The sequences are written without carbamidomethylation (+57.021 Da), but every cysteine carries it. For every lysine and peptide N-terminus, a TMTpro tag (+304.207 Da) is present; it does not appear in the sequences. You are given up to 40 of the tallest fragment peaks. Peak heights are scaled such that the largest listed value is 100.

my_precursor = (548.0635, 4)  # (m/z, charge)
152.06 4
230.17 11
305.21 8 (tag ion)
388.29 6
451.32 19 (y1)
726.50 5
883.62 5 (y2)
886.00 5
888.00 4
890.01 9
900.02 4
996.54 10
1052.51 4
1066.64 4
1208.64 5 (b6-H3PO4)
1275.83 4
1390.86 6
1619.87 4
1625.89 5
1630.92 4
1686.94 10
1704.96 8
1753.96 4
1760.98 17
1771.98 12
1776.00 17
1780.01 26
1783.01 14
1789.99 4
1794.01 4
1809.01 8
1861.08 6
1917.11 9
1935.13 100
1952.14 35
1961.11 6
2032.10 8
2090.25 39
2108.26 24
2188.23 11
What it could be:
1) S[+79.9663]GDDKDKK | 50%
Observed mass: 2188.225 Da

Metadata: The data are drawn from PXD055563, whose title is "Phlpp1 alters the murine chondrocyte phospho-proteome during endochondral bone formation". Sample from Mus musculus. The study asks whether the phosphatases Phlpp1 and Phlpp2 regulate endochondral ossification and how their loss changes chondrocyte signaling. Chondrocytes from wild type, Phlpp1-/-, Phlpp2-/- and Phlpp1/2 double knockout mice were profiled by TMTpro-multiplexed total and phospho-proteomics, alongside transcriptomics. The sample: material: chondrocytes; extract: phosphopeptide enriched (Fe-NTA); fraction: 01. The peptides result from digestion with trypsin. Tandem mass spectra were obtained on Orbitrap Fusion Lumos.